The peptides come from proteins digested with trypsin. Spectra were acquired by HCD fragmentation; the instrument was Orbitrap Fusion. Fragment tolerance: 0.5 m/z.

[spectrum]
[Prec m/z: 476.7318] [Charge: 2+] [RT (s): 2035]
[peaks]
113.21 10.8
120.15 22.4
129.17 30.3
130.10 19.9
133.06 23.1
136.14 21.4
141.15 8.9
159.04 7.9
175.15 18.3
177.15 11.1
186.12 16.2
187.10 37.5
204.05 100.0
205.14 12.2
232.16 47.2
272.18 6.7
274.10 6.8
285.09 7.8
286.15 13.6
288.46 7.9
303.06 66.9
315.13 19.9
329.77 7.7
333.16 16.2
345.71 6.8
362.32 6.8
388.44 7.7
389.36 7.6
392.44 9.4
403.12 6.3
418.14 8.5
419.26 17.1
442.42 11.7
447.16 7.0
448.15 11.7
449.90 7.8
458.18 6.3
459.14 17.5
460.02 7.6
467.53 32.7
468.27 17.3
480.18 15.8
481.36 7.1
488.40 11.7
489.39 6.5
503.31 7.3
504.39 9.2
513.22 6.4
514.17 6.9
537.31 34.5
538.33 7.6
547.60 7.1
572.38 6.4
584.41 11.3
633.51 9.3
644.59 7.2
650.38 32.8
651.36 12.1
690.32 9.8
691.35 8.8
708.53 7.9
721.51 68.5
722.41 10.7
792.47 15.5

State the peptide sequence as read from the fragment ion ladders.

The precursor at m/z 476.7318 with charge 2+ has a neutral mass of 951.449 Da.

y ions read from the C-terminal end; the starting point is water plus a proton (19.018):
y 333.16: +314.14 = a gap consistent with K/Q + W
y 480.18: +147.02 = F
y 537.31: +57.13 = G
y 650.38: +113.07 = L/I
y 721.51: +71.13 = A
y 792.47: +70.96 = A
Subtract the last y ion from the whole peptide (MH+): 159.99 = C(+57.02)

Take a proton (1.007) as the start and read the b series from the N-terminus:
b2 232.16: +231.15 = a gap consistent with A + C(+57.02)
b3 303.06: +70.90 = A

From these steps alone: C[Carbamidomethyl]AALGF[gap 314.14]. Any L could be I.

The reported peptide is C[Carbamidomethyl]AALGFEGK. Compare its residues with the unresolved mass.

Gap 314.14 -> EGK (314.159)
The peptide's calculated mass is 951.448 Da.

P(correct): 99%
Interpreted peaks: 333.16: y3 +EGK; 480.18: y4 +F; 537.31: y5 +G; 650.38: y6 +L; 721.51: y7 +A; 792.47: y8 +A; 232.16: b2 +C[Carbamidomethyl]A; 303.06: b3 +A; 129.17: y1-H2O; 186.12: y2-H2O; 315.13: y3-H2O; 285.09: b3-H2O; 133.06: a1; 204.05: y2 or a2; 467.53: parent-H2O 2+; 120.15: immonium F; 538.33: y5 isotope; 651.36: y6 isotope; 722.41: y7 isotope